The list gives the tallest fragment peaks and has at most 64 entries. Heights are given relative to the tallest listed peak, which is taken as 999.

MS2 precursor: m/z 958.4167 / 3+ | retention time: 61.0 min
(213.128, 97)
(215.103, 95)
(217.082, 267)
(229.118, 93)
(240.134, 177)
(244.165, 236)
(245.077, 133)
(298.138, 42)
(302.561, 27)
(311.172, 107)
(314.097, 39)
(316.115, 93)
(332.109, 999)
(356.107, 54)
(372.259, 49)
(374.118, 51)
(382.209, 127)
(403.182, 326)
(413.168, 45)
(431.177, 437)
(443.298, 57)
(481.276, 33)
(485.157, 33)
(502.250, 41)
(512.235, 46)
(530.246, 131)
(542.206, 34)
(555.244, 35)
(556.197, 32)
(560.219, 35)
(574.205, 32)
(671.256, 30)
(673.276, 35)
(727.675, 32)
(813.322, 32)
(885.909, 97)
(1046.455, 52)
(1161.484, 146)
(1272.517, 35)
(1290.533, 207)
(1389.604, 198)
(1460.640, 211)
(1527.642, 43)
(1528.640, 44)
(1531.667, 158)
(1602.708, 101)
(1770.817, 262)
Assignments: 244.17: y2 | 372.26: y3 | 443.30: y4 | 1046.46: y9 | 1161.48: y10 | 1290.53: y11 | 1389.60: y12 | 1460.64: y13 | 1531.67: y14 | 1602.71: y15 | 1770.82: y17 | 885.91: y17(2+) | 217.08: b2 | 332.11: b3 | 431.18: b4 | 530.25: b5 | 1272.52: y11-18 | 314.10: b3-18 | 413.17: b4-18 | 512.24: b5-18 | 403.18: a4 | 502.25: a5 | 215.10: int DV | 229.12: int VE | 240.13: int APA | 245.08: int ED | 298.14: int EAP | 311.17: int APAA | 316.12: int DEA | 356.11: int EED-18 | 374.12: int EED | 382.21: int PAAAA | 481.28: int PAAAAV
Leading candidate: SEDVVEEDEAPAAAAVEDDEDEDAKPK
Confidence in the match: firm
Mods: none
Chemical formula: C117H181N29O55
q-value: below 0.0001
Source protein: RNA polymerase sigma factor (NMQ05_08380, A0ACD4BAZ8)
Observed mass: 2872.228 Da
Order taken from the database: S1-E2, E6-A10, P11-A12, D19-D23, P26-K27

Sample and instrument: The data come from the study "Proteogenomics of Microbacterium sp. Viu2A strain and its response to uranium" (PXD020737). The sample is from Microbacterium sp. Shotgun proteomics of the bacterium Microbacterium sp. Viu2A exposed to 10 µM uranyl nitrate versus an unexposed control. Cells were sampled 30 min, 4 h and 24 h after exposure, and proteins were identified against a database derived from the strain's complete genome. Proteins were proteolysed with trypsin. Spectra were acquired on Q Exactive HF.